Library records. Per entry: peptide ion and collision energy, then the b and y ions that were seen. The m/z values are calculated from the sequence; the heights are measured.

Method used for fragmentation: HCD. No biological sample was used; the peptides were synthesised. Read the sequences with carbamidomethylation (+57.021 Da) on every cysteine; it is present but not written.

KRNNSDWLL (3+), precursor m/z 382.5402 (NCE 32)
132.1019   999 y1
300.6642   55 b5++
358.1777   363 b6++
451.2174   81 b7++
513.2892   88 b4
715.3482   893 b6
901.4275   134 b7

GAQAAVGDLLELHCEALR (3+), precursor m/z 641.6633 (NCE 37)
129.0659   441 b2
175.1190   339 y1
257.1244   539 b3
288.2030   67 y2
328.1616   282 b4
359.2401   185 y3
393.1898   300 y6++
449.7318   148 y7++
488.2827   138 y4
498.2671   32 b6
514.2531   85 y8++
570.7952   183 y9++
627.3372   233 y10++
638.3383   38 b13++
648.3134   663 y5
684.8506   82 y11++
713.3614   320 y12++
762.8956   153 y13++
785.3723   999 y6
798.4141   99 y14++
833.9327   51 y15++
898.4564   756 y7
1027.4989   812 y8
1140.5830   423 y9
1253.6671   95 y10
1368.6940   45 y11
1425.7155   212 y12

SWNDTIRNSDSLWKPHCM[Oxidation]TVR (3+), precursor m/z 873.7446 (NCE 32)
175.1190   87 y1
274.1186   81 b2
274.1874   18 y2
410.1837   53 y6++
458.7100   233 y7++
522.2704   22 y4
522.7575   88 y8++
615.7972   21 y9++
638.7812   46 b11++
682.3011   80 y5
715.8552   72 y11++
788.3630   31 b13++
819.3600   62 y6
852.4105   999 b14++
916.4128   611 y7
987.4643   21 b8
1044.5077   73 y8
1189.5232   109 b10
1230.5870   29 y9
1276.5553   85 b11
1389.6393   221 b12
1575.7186   154 b13
1703.8136   49 b14

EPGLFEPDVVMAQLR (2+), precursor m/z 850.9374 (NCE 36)
175.1190   90 y1
227.1026   28 b2
284.1241   37 b3
288.2030   36 y2
397.2082   25 b4
416.2616   34 y3
466.2551   10 y8++
487.2987   64 y4
514.7815   7 y9++
544.2766   36 b5
618.3392   107 y5
673.3192   7 b6
717.4076   126 y6
816.4760   318 y7
931.5030   79 y8
1028.5558   999 y9
1157.5983   249 y10
1304.6667   232 y11
1417.7509   8 y12
1474.7722   33 y13

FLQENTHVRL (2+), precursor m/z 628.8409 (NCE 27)
132.1019   64 y1
261.1598   285 b2
288.2030   224 y2
387.2714   228 y3
389.2183   161 b3
498.7647   401 y8++
524.3303   106 y4
555.3067   269 y9++
563.2936   255 b9++
625.3780   168 y5
739.4210   378 y6
868.4636   703 y7
996.5221   999 y8
1109.6062   124 y9

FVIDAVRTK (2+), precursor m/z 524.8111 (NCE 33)
147.1128   53 y1
247.1441   363 b2
287.6872   10 y5++
345.2007   14 y6++
360.2282   13 b3
401.7427   146 y7++
404.2616   39 y3
451.2769   41 y8++
475.2551   13 b4
503.3300   71 y4
574.3671   311 y5
689.3940   603 y6
801.4617   11 b7
802.4781   999 y7
901.5466   76 y8

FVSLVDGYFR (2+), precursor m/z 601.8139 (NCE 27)
175.1190   16 y1
247.1441   297 b2
322.1874   16 y2
334.1761   121 b3
378.6874   9 y6++
435.2294   5 y7++
447.2602   45 b4
478.7455   11 y8++
485.2507   12 y3
542.2722   173 y4
546.3286   15 b5
657.2991   317 y5
661.3555   6 b6
718.3770   2 b7
756.3675   340 y6
869.4516   125 y7
881.4404   1 b8
956.4836   999 y8
1055.5520   32 y9

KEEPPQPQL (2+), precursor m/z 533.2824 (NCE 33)
132.1019   130 y1
357.2133   772 y3
387.1874   146 b3
484.2402   177 b4
679.3774   338 y6
709.3515   999 b6

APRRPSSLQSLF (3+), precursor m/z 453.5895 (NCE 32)
166.0863   511 y1
279.1703   19 y2
325.1983   5 b3
376.7117   70 b7++
433.2538   174 b8++
481.2994   15 b4
497.2831   378 b9++
540.7991   999 b10++
597.3411   266 b11++
865.5002   8 b8
1080.5908   10 b10

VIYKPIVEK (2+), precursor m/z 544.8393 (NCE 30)
147.1128   171 y1
213.1598   370 b2
276.1554   110 y2
357.2314   21 y6++
357.7311   5 b6++
375.2238   84 y3
376.2231   59 b3
438.7631   260 y7++
488.3079   17 y4
495.3051   281 y8++
504.3181   12 b4
585.3607   738 y5
601.3708   63 b5
713.4556   229 y6
714.4549   128 b6
813.5233   69 b7
876.5189   999 y7
942.5659   57 b8
989.6030   78 y8

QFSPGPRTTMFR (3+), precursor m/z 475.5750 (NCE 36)
175.1190   827 y1
322.1874   194 y2
453.2278   64 y3
454.7422   199 y7++
483.2529   826 y8++
531.7793   999 y9++
554.2755   91 y4
575.2953   629 y10++
648.8295   215 y11++
655.3232   91 y5

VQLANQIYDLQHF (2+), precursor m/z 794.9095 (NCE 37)
228.1343   999 b2
303.1452   675 y2
341.2183   230 b3
412.2554   40 b4
431.2037   63 y3
526.2984   30 b5
544.2878   109 y4
589.2855   13 y9++
654.3569   21 b6
659.3148   132 y5
822.3781   200 y6
935.4622   80 y7
1045.5312   13 b9
1063.5208   14 y8
1177.5636   45 y9
1248.6007   49 y10
1361.6848   36 y11

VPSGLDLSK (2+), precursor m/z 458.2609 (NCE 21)
147.1128   9 y1
197.1284   70 b2
234.1448   6 y2
284.1605   10 b3
341.1819   2 b4
347.2289   21 y3
360.2003   16 y7++
408.7267   999 y8++
454.2660   3 b5
462.2558   7 y4
569.2930   16 b6
575.3399   6 y5
632.3614   23 y6
682.3770   3 b7
719.3934   165 y7
769.4091   5 b8
816.4462   97 y8